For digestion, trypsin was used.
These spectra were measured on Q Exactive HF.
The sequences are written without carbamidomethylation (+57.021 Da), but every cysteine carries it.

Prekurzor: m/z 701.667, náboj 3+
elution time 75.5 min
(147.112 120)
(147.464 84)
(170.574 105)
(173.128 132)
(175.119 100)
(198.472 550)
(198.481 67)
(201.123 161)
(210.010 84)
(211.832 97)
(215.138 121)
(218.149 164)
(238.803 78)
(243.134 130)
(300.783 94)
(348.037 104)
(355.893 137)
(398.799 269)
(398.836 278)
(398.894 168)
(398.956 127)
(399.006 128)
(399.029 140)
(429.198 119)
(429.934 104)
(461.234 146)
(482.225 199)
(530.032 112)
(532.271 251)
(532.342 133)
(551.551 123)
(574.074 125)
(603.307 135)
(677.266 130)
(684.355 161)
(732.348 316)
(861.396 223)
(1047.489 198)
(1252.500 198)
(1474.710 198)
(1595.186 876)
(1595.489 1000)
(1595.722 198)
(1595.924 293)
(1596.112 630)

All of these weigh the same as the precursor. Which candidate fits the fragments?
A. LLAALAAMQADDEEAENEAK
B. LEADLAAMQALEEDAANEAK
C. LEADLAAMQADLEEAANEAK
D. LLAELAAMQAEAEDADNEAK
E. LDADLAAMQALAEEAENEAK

C fits best. Per candidate, the matched b and y ions number 3 for A, 8 for B, 10 for C, 3 for D and 3 for E.

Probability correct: 99%
What each peak is: 732.348 is y7, 532.271 is y5, 861.396 is y8, 218.149 is y2, 684.355 is b7, 201.123 is y2-NH3, 461.234 is y4, 603.307 is y6, 243.134 is b2, 215.138 is a2, 147.112 is y1, 429.198 is b4